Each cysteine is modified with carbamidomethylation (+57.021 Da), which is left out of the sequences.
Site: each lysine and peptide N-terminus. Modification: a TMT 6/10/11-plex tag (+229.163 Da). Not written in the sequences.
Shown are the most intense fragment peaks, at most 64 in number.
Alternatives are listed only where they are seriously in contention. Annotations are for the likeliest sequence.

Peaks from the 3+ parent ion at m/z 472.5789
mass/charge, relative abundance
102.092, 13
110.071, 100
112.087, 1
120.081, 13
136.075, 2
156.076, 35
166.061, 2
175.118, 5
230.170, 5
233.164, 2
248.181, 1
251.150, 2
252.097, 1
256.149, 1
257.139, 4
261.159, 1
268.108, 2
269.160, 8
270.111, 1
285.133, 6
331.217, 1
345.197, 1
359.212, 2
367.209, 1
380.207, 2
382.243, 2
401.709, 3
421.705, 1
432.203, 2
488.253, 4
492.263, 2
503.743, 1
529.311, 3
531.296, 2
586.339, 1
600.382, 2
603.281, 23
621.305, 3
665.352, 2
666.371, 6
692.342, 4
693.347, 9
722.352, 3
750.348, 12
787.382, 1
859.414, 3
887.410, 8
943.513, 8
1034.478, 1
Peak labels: 156.076 = y1, 269.160 = y2, 382.243 = y3, 529.311 = y4, 666.371 = y5, 359.212 = b1, 488.253 = b2, 603.281 = b3, 750.348 = b4, 887.410 = b5, 1034.478 = b6, 251.150 = y2-H2O, 331.217 = a1, 722.352 = a4, 859.414 = a5, 233.164 = internal FI-CO, 257.139 = internal FH-CO, 261.159 = internal FI, 285.133 = internal FH, 432.203 = internal FHF, 110.071 = immonium H, 120.081 = immonium F, 230.170 = cleaved tag
Peptide call: EEDFHFILH
Certainty: confident
Modified residues: only the fixed ones
Formula: C64[13C]4H95N14[15N]O18
Monoisotopic mass: 1414.7084 Da
Bonds covered: 8 of 8
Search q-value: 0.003
From protein: Protein HID1 (NEMVEDRAFT_v1g198576, A7RKV1)
Protein positions: 295-303
Organism: Nematostella vectensis
Order taken from the database: none

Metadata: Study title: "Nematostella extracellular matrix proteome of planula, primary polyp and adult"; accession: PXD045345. Species sampled: Nematostella vectensis. Cleaved with trypsin. Instrument | Q Exactive.